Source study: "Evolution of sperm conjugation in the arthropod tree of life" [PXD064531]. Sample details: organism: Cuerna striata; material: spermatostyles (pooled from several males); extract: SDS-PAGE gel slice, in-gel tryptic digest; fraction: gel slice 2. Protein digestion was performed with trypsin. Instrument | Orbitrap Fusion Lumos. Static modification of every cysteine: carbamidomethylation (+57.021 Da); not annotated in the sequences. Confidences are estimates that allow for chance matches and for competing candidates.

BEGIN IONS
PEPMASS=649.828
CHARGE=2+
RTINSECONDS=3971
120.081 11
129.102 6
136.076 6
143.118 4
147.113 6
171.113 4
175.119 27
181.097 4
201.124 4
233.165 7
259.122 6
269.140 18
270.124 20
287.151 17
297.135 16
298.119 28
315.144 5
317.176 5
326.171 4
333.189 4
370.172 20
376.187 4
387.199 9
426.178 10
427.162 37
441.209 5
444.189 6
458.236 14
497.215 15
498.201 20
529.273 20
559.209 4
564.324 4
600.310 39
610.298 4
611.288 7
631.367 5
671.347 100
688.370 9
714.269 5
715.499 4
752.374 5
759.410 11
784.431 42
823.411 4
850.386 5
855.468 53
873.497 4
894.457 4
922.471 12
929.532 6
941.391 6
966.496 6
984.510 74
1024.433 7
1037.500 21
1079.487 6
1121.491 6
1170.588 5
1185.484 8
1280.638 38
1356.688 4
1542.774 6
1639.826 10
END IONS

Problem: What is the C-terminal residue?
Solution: R, arginine.

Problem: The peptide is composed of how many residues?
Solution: 12 residues.

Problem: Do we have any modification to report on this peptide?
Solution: No modifications to list.

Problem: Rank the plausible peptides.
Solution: {"QWEAIAAAAPDR": "99%"}

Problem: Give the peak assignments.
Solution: {"y7": 671.35, "y10": 984.51, "y9": 855.47, "y8": 784.43, "y6": 600.31, "b3-17": 427.16, "b2-17": 298.12, "y1": 175.12, "y3-17": 370.17, "y5": 529.27, "b4-17": 498.20, "a2": 287.15, "b2-18": 297.14, "b4-18": 497.22, "y4": 458.24, "b3-18": 426.18, "y3": 387.20, "b5-17": 611.29, "b3": 444.19, "y10-18": 966.50, "b2": 315.14, "y11": 1170.59, "y4-17": 441.21, "b7-18": 752.37, "b5-18": 610.30, "b8-18": 823.41}

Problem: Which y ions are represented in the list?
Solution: y1, y3, y4, y5, y6, y7, y8, y9, y10 and y11.